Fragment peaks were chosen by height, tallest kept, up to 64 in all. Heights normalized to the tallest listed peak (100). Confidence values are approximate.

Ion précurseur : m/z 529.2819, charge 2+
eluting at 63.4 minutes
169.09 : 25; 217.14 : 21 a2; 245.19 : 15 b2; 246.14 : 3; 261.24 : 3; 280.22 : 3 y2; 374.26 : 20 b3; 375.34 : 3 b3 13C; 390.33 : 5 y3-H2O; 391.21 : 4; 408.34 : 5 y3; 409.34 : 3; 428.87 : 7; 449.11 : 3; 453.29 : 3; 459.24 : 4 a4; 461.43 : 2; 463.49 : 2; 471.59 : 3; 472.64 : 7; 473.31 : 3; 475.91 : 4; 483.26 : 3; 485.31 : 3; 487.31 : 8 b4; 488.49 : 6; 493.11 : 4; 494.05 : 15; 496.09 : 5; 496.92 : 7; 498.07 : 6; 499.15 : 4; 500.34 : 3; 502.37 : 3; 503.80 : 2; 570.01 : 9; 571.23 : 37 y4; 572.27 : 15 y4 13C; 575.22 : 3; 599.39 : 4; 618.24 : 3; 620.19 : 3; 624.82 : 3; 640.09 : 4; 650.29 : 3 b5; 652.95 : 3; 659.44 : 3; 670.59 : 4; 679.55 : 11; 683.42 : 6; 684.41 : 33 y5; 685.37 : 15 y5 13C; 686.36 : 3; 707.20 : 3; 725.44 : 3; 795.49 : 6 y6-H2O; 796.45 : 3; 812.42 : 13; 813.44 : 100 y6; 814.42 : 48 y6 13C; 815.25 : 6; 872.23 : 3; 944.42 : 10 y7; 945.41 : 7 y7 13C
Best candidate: LMEIYQEK[+4.0251]
Assignment confidence: 99%
Calculated monoisotopic mass: 1056.5463 Da
Error: +2.7 ppm
Matched intensity: 62%
Bonds covered: 6 of 7
From protein: Stalled ribosome sensor GCN1 (GCN1, Q92616)
Residues: 1201-1208
Organism: Homo sapiens
Observed mass: 1056.549 Da
Stretches of unproven order: E7-K8

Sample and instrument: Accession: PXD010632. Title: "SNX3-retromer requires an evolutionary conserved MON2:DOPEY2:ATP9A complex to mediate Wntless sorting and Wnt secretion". This sample is of Homo sapiens origin. SILAC-labelled (light/medium/heavy) RPE-1 cells lysed in NP40 buffer; GFP nanotrap immunoisolation; pooled beads eluted in LDS buffer; SDS-PAGE separation; LC-MS/MS on LTQ Orbitrap Velos. The sample: strain: RPE-1; material: cell lysate; extract: GFP nanotrap immunoprecipitation; silac channels: GFP (light), GFP-SNX3 (medium), GFP-SNX12 (heavy). The enzyme used for digestion was trypsin. Fragmentation: CID; instrument: LTQ Orbitrap Velos. The fragment scans are low resolution (about ±0.5 m/z).